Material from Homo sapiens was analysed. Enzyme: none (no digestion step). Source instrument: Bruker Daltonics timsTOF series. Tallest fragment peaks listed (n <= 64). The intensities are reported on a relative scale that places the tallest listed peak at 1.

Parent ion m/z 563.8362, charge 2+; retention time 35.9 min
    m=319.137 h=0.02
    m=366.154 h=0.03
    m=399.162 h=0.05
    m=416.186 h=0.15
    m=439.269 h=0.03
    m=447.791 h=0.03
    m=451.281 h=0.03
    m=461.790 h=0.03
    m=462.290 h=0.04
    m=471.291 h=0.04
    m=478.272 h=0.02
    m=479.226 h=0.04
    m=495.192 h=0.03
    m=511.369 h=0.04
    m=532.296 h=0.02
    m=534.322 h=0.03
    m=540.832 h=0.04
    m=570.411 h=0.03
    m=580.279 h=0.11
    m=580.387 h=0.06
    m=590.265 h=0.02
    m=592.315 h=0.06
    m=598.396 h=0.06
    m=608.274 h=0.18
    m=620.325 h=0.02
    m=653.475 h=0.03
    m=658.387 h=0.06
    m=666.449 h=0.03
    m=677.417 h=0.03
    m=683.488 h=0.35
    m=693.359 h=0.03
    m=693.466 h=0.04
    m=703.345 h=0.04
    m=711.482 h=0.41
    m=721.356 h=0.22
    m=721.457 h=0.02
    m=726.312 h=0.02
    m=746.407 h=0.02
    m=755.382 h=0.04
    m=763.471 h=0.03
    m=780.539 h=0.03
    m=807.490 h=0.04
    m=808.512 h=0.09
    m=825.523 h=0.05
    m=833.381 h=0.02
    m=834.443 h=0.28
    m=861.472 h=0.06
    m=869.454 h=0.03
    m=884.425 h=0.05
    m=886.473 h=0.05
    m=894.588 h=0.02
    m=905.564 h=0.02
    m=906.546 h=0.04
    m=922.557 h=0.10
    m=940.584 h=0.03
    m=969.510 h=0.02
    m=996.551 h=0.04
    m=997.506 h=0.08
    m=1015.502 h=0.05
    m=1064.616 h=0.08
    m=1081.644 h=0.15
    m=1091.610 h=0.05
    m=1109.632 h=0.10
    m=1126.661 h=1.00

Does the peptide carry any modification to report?
None.

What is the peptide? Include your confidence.
RLLKSLPNW, probability 99%

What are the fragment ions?
precursor at 1126.661, b6 at 711.482, a6 at 683.488, y3 at 416.186, b8 at 922.557, b7 at 808.512, b5-H2O at 580.387, b5 at 598.396, y3-NH3 at 399.162, b4 at 511.369, b6-H2O at 693.466, b8++ at 461.790, a7 at 780.539, y2 at 319.137, a8 at 894.588, b8-NH3 at 905.564
Further peaks fit a co-eluting peptide: IENNHILYL [z=2] - b5 at 608.274, y5 at 658.387, b6 at 721.356, b7 at 834.443, y7 at 886.473, b8 at 997.506, y8 at 1015.502